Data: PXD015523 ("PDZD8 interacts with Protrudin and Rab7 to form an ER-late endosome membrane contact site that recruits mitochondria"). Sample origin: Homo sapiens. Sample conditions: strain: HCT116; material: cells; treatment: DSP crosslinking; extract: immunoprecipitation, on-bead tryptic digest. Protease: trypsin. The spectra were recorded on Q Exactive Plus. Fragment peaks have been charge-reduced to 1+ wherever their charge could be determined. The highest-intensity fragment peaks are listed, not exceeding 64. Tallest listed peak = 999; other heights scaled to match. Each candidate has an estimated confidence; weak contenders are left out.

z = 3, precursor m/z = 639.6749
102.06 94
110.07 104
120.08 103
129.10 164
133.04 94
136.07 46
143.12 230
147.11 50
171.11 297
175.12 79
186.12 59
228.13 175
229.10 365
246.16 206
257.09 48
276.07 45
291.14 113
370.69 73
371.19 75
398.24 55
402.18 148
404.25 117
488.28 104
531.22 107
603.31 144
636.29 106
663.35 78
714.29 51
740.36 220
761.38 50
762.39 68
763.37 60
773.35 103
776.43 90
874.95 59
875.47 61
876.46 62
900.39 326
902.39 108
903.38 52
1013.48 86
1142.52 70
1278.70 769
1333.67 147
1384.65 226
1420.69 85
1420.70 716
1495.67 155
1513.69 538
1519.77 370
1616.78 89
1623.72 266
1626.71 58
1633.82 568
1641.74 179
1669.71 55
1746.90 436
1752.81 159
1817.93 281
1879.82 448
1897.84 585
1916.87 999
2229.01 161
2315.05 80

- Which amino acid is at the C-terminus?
  K = lysine.

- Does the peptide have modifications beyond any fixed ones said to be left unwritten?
  Yes, the peptide bears carbamidomethylation on C7.

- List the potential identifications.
  VALNVSC[+57.0215]ANLLDKDIGSK
Assignment confidence: high, 99%

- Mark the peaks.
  {"129.10": "y1-H2O", "133.04": "immonium C(cam)", "143.12": "a2", "147.11": "y1", "171.11": "b2", "398.24": "b4", "404.25": "y4", "762.39": "y7", "875.47": "y8", "1333.67": "y12", "1420.70": "y13", "1519.77": "y14", "1616.78": "y15-NH3", "1633.82": "y15", "1746.90": "y16", "1817.93": "y17"}

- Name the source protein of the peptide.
  Copine-3 (CPNE3, O75131), residues 9 to 26.